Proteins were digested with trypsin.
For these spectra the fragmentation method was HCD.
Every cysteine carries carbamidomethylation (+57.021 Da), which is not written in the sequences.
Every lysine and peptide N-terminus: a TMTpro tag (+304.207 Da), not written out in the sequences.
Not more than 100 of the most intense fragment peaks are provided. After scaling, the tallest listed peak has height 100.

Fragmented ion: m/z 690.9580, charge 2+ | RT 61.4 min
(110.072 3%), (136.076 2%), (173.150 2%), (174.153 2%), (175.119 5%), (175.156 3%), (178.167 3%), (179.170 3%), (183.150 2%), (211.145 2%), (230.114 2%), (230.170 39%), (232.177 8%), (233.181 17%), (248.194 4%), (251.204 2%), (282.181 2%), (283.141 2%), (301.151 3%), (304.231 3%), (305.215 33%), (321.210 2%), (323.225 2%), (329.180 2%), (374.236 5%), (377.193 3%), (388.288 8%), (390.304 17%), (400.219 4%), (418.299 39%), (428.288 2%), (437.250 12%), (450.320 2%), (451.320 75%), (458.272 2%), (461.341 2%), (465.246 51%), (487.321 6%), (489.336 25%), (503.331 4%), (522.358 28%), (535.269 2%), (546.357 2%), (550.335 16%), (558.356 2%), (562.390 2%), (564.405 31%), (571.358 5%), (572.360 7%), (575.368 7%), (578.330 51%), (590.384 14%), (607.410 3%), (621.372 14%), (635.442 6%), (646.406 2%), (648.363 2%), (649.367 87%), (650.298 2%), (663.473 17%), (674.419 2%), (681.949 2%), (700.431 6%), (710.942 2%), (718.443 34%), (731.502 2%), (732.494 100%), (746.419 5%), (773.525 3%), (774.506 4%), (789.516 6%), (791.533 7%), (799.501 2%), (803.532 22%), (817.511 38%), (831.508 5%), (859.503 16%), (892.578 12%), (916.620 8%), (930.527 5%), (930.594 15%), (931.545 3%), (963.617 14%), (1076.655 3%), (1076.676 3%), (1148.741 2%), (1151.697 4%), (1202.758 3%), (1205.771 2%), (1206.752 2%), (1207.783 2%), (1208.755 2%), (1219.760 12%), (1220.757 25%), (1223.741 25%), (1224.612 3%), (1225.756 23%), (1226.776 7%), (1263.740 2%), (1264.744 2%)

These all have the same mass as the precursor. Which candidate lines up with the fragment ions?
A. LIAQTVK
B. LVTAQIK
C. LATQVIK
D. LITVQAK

Selected: C, LATQVIK.

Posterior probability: 99%
What each peak is:
| m/z | ion |
|---|---|
| 283.141 | internal-ATQ-H2O |
| 301.151 | internal-ATQ |
| 305.215 | whole tag |
| 329.180 | internal-TQV |
| 390.304 | a1 |
| 400.219 | internal-ATQV |
| 418.299 | b1 |
| 451.320 | y1 |
| 461.341 | a2 |
| 489.336 | b2 |
| 562.390 | a3 |
| 564.405 | y2 |
| 590.384 | b3 |
| 663.473 | y3 |
| 681.949 | precursor-H2O++ |
| 700.431 | b4-H2O |
| 718.443 | b4 |
| 773.525 | y4-H2O |
| 774.506 | y4-NH3 |
| 789.516 | a5 |
| 791.533 | y4 |
| 799.501 | b5-H2O |
| 817.511 | b5 |
| 892.578 | y5 |
| 930.594 | b6 |
| 963.617 | y6 |